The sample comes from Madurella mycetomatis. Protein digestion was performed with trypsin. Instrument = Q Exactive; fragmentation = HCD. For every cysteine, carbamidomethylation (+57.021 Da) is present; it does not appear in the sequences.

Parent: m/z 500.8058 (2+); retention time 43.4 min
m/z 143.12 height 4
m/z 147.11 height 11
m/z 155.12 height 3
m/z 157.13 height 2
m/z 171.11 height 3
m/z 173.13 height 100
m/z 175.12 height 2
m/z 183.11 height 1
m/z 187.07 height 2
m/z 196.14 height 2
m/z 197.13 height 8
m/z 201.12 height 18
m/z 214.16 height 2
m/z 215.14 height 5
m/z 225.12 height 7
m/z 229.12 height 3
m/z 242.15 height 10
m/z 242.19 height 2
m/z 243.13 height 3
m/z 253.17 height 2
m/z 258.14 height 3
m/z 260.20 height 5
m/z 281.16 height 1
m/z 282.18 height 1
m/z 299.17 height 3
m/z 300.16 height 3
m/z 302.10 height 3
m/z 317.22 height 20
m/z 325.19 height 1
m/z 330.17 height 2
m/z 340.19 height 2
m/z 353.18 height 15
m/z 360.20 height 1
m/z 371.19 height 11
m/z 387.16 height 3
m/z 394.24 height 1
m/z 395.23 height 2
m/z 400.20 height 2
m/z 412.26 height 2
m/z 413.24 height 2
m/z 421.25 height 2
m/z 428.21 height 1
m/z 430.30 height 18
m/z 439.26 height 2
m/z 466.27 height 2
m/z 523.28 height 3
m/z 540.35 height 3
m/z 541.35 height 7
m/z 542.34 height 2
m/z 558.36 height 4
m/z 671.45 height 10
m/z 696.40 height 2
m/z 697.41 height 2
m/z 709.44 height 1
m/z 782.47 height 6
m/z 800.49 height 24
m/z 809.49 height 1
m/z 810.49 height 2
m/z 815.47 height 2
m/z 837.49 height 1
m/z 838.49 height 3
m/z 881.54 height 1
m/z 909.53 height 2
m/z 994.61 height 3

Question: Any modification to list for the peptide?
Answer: No reportable modification.

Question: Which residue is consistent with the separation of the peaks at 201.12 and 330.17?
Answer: It works out to 129.05, which fits glutamate (E) (residue mass 129.04).

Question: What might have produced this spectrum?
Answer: TVELQIGLK - high, 99%

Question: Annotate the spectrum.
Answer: 143.12: internal IG-CO, 147.11: y1, 171.11: internal IG, 173.13: a2, 183.11: b2-H2O, 201.12: b2, 214.16: internal LQ-CO, 215.14: internal EL-CO, 225.12: internal EL-H2O, 229.12: internal VE, 242.15: internal LQ, 242.19: y2-H2O, 243.13: internal EL, 260.20: y2, 299.17: internal QIG, 317.22: y3, 330.17: b3, 353.18: internal ELQ-H2O, 371.19: internal ELQ, 412.26: internal LQIG, 430.30: y4, 558.36: y5, 671.45: y6, 782.47: y7-H2O, 800.49: y7, 881.54: y8-H2O

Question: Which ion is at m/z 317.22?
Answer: The peak at m/z 317.22 comes from y3, that is, the last 3 residues (GLK), charge 1+.